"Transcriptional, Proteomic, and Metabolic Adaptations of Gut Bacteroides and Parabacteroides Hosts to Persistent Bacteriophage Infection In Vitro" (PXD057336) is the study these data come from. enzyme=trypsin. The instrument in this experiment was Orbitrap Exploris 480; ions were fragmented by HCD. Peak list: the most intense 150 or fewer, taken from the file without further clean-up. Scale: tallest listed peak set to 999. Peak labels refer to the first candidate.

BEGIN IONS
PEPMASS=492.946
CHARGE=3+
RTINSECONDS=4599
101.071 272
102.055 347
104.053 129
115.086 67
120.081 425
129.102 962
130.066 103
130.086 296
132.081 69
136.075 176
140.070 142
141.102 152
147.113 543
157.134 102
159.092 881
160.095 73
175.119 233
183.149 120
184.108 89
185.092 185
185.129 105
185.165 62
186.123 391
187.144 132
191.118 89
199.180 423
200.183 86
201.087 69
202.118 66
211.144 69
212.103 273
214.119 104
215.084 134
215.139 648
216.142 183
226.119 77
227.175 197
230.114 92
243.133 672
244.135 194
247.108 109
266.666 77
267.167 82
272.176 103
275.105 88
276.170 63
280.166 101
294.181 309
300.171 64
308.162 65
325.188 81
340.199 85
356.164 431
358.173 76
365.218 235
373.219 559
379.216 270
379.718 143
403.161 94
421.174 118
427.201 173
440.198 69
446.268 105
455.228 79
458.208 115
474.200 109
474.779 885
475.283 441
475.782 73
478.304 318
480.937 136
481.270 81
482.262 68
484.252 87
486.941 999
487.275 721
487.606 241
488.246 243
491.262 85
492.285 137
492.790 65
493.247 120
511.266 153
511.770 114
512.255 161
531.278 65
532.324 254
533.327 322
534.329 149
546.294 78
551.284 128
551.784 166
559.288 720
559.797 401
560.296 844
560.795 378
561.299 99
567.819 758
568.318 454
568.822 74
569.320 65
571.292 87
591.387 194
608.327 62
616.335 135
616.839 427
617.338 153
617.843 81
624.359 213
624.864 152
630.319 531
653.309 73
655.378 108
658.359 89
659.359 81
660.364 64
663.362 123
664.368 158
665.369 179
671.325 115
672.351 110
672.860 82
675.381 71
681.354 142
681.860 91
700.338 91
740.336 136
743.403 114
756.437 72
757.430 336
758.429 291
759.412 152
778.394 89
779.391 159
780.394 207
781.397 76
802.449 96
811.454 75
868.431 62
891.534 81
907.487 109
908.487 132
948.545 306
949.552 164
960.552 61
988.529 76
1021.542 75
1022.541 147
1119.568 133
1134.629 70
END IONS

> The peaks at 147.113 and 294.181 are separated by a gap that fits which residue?
The interval measures 147.068 and matches phenylalanine (F), residue mass 147.068.

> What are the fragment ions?
y1 +K at 147.11, y2 +F at 294.18, y3 +A at 365.22, y4 +I at 478.30, y5 +I at 591.39, y8 +GDK at 891.53, y8(2+) at 446.27, y9 +G at 948.55, y9(2+) at 474.78, y10 +W at 1134.63, y10(2+) at 567.82, y11(2+) +L at 624.36, b2 +QT at 230.11, y1-H2O at 129.10, y1-NH3 at 130.09, y2-H2O at 276.17, b2-H2O at 212.10, b3-H2O at 325.19, b4-H2O at 511.27, b4-NH3 at 512.26, b7-H2O at 740.34, b8-H2O at 868.43, b9-H2O(2+) at 491.26, a1 at 101.07, a2 at 202.12, precursor-H2O(3+) at 486.94, int. GGDK at 358.17, imm(F) at 120.08, imm(W) at 159.09, imm(W) isotope at 160.10, y9(2+) isotope at 475.28, y9(2+) 2nd isotope at 475.78, precursor-H2O(3+) isotope at 487.28, precursor-H2O(3+) 2nd isotope at 487.61, y10(2+) isotope at 568.32, y10(2+) 2nd isotope at 568.82, y10(2+) 3rd isotope at 569.32, y11(2+) isotope at 624.86, y9 isotope at 949.55

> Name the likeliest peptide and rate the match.
QTLWGGDKIIAFK - 99%

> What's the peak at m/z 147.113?
At m/z 147.113: y1, corresponding to the last residue (K), charge 1+.

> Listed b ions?
b2.

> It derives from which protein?
Phosphohexomutase (HMPREF2531_00768, A0A139LS27, Bacteroides intestinalis), residues 12 to 24; it is shared, with other genes numbering 4.